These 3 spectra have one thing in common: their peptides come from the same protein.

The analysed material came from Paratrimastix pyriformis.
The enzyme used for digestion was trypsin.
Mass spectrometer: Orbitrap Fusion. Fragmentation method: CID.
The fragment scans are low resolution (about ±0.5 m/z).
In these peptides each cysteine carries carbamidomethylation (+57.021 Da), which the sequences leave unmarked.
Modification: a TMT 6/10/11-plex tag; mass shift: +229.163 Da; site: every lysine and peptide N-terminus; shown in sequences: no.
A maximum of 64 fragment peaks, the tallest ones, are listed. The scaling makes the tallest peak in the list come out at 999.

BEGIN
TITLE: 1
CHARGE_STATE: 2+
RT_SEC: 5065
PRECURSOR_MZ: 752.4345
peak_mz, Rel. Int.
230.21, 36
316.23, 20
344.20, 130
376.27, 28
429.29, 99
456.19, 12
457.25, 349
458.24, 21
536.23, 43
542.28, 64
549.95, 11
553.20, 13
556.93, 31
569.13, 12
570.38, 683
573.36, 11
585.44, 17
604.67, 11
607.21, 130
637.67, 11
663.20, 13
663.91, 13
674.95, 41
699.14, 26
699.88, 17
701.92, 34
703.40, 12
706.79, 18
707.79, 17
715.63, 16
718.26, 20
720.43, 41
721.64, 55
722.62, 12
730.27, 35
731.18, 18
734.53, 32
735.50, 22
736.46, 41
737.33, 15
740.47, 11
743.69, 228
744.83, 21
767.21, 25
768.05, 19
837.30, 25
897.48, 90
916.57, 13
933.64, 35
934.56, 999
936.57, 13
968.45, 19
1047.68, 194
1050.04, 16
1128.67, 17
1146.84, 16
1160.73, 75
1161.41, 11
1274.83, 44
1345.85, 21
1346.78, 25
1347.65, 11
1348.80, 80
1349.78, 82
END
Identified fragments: 376.27 y(1) +K, 536.23 y(2) +C, 607.21 y(3) +A, 736.46 y(4) +E, 837.30 y(5) +T, 934.56 y(6) +P, 1047.68 y(7) +L, 1160.73 y(8) +L, 344.20 b(1) +N, 457.25 b(2) +L, 570.38 b(3) +L, 897.48 b(6) +PTE, 429.29 a(2), 542.28 a(3), 743.69 parent-H2O++, 458.24 b(2) M+1, 737.33 y(4) M+1
Best candidate: NLLPTEACK (0.99)

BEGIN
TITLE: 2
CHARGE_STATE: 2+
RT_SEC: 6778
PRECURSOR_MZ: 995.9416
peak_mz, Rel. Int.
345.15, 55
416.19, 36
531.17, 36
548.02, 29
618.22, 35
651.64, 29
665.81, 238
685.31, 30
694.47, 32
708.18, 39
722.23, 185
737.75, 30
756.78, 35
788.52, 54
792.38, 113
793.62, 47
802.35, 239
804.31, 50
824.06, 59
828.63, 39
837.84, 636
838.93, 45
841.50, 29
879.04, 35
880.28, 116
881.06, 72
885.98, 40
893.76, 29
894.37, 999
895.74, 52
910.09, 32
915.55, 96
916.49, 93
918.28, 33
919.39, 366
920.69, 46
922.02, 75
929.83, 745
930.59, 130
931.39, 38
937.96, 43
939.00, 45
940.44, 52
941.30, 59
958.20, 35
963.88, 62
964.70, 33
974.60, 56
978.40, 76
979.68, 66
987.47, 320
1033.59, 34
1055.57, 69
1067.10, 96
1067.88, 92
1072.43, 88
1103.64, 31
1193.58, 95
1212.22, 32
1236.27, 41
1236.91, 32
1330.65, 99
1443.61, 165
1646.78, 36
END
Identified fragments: 1072.43 y(10), 824.06 y(14)++, 345.15 b(1) +D, 618.22 b(3) +WS, 804.31 b(4) +W, 919.39 b(5) +D, 1033.59 b(7) +GG, 1193.58 b(8) +C, 1330.65 b(9) +H, 665.81 b(9)++, 1443.61 b(10) +I, 802.35 b(11)++ +C, 837.84 b(12)++ +A, 894.37 b(13)++ +I, 929.83 b(14)++ +A, 940.44 y(8)-H2O, 941.30 y(8)-NH3
Best candidate: DWSWDGGCHICAIAN (0.99)

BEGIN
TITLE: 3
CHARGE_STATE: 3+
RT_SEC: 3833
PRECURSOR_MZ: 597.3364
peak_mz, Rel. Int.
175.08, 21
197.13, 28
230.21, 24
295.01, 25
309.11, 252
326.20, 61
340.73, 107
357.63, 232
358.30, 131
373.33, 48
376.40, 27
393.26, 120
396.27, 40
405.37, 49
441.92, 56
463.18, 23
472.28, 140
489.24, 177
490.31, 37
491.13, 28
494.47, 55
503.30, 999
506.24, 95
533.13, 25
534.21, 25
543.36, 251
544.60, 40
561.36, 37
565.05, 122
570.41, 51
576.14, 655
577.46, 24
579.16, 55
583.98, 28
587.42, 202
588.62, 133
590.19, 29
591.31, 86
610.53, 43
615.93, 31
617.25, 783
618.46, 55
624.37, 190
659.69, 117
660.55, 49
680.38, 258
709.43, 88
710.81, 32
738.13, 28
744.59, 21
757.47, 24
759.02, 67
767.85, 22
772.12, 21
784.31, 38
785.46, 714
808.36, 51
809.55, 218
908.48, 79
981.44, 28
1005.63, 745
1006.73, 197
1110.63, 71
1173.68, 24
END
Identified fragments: 175.08 y(1) +R, 373.33 y(3) +VV, 472.28 y(4) +V, 543.36 y(5) +A, 680.38 y(6) +H, 340.73 y(6)++, 809.55 y(7) +E, 405.37 y(7)++, 908.48 y(8) +V, 1005.63 y(9) +P, 503.30 y(9)++, 1173.68 y(11) +PA, 587.42 y(11)++, 358.30 b(1) +Q, 489.24 b(2) +M, 617.25 b(3) +Q, 309.11 b(3)++, 785.46 b(5) +PA, 393.26 b(5)++, 981.44 b(7) +PV, 1110.63 b(8) +E, 624.37 b(9)++ +H, 659.69 b(10)++ +A, 709.43 b(11)++ +V, 759.02 b(12)++ +V, 808.36 b(13)++ +V, 591.31 parent-H2O+++, 490.31 b(2) M+1, 1006.73 y(9) M+1
Best candidate: QMQPAPVEHAVVVR (0.99)

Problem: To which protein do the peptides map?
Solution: Ribosome production factor 1 (PAPYR_6219, A0ABQ8UI52).

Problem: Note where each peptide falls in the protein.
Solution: QMQPAPVEHAVVVR (511-524), DWSWDGGCHICAIAN (742-756), NLLPTEACK (801-809).

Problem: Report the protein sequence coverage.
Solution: Coverage 3% (38/1488 residues).